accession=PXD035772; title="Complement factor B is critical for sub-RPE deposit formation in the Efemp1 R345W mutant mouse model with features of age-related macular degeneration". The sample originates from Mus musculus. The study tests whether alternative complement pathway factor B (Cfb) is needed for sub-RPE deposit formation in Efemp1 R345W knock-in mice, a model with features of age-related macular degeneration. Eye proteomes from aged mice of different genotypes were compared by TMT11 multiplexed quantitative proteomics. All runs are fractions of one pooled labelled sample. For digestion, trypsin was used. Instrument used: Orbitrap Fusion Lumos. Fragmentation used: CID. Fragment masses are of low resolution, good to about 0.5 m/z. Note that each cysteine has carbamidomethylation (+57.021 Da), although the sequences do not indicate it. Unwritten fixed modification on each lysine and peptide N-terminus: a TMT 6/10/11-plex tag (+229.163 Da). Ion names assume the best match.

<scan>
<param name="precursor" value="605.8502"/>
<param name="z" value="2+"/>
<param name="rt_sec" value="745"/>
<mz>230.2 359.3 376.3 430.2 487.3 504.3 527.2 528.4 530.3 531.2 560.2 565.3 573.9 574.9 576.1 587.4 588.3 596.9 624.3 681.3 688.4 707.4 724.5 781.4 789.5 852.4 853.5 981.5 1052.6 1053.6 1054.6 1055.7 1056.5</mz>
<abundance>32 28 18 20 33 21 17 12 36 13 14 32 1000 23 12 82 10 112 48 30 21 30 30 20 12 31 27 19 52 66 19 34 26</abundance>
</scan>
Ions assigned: 376.3 is y1; 530.3 is y3; 587.4 is y4; 724.5 is y5; 781.4 is y6; 852.4 is y7; 430.2 is b2; 487.3 is b3; 624.3 is b4; 681.3 is b5; 707.4 is y5-NH3; 596.9 is prec-H2O++; 531.2 is y3 isotope; 588.3 is y4 isotope
Peptide: EAGHGPGK - confident
Calculated mass: 1209.6872 Da
Matched intensity: 26%
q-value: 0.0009
Source protein: Calcium-transporting ATPase (Atp2b3, Q0VF55)
Residues: 1068-1075
Protein's organism: Mus musculus
Order not shown by the fragments: P6-G7